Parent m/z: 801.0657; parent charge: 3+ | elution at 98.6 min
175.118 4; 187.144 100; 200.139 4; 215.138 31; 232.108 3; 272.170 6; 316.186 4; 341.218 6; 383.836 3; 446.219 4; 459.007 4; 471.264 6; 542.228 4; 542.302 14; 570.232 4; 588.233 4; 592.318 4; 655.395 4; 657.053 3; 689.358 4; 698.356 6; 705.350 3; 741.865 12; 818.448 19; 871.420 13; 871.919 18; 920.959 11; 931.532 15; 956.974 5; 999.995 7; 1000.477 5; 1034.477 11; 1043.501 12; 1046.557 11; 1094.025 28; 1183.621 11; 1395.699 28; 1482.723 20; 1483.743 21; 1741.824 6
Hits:
1) TITSSAVC[Carbamidomethyl]VSPDHDIYLAAQPR	99%
Modifications: carbamidomethylation on C8; Monoisotopic mass: 2400.1744 Da; Mass error: +0.4 ppm; Share of listed intensity explained: 81%; Bonds covered: 15 of 21; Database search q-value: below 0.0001; Order taken from the database: T1-I2, S5-A6, C8-V9, P11-D12, Y16-L17, A19-Q20
Fragment annotation: {"y1": 175.118, "a2": 187.144, "b2": 215.138, "y2": 272.170, "b3": 316.186, "y4": 471.264, "y5": 542.302, "y10++": 592.318, "y12++": 698.356, "y13++": 741.865, "y7": 818.448, "y15++": 871.420, "y15++ isotope": 871.919, "y16++": 920.959, "y8": 931.532, "y18++": 999.995, "y19++": 1043.501, "y9": 1046.557, "y20++": 1094.025, "y10": 1183.621, "y12": 1395.699, "y13": 1482.723, "y15": 1741.824}

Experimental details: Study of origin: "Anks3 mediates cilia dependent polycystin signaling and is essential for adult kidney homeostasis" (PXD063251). The sample originates from Mus musculus. Sample details: strain: Pkd1 flox/flox; Pax8rtTA; TetOCre; material: primary kidney cell culture; extract: anti-Anks3 immunoprecipitate, 75 kDa gel band. The digestion used trypsin. Mass spectrometer: Q Exactive Plus.